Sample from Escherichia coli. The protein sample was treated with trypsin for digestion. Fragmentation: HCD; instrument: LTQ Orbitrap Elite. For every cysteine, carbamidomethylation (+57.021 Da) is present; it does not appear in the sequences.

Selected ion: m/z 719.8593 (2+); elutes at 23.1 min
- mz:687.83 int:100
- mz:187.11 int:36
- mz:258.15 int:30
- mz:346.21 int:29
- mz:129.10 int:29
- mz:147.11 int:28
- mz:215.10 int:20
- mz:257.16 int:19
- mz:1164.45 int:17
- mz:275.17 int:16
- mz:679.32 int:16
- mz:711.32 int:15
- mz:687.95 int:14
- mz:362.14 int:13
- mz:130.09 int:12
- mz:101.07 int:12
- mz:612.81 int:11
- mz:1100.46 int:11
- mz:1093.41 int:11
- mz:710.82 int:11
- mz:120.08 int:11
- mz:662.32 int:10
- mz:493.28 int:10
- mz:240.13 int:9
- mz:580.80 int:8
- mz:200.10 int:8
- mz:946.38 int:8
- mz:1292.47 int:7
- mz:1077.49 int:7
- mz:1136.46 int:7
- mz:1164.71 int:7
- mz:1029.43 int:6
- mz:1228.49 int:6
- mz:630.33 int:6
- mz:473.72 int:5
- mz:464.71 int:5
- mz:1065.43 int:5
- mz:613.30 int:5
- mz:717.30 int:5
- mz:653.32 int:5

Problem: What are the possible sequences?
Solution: DVM(+15.99)AQRQTFAQK (99%)

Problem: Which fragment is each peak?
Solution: {"187.11": "a2", "258.15": "y2-NH3", "346.21": "y3", "129.10": "y1-H2O", "147.11": "y1", "215.10": "b2", "257.16": "y2-H2O", "275.17": "y2", "362.14": "b3", "130.09": "y1-NH3", "101.07": "imm Q", "612.81": "y10 2+", "120.08": "imm F", "493.28": "y4", "200.10": "internal-AQ"}